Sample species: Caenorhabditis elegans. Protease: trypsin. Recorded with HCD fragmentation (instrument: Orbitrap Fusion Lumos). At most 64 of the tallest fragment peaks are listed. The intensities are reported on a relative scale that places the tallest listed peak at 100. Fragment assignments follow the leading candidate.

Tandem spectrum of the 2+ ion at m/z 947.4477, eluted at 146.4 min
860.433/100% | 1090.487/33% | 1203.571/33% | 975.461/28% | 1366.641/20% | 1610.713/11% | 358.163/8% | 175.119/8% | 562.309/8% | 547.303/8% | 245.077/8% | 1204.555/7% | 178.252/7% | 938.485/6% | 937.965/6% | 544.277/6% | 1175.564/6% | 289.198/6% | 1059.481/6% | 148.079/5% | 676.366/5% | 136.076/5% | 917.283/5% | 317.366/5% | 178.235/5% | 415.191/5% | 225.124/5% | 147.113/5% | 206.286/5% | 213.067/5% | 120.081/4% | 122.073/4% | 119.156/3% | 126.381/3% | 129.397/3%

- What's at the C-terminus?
  Arginine, symbol R.

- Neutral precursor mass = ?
  (m/z − 1.00728) × 2 = 1892.881 Da.

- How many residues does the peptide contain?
  It contains 16 residues.

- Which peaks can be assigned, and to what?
  y7 860.433; y9 1090.487; y10 1203.571; y8 975.461; y11 1366.641; y13 1610.713; int(IDE) 358.163; y1 175.119; y4 547.303; int(DE) 245.077; imm(Y) 136.076

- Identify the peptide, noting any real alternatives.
  GLIDEYLDDPSEVIC[+57.0215]R
Confidence: confident, 99%

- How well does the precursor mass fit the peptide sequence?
  With a calculated m/z of 947.4486, the error comes to -0.9 ppm.

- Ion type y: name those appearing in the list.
  y1, y4, y7, y8, y9, y10, y11 and y13.

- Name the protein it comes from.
  Nuclear pore protein (npp-13, Q9BKT9), residues 568 to 583.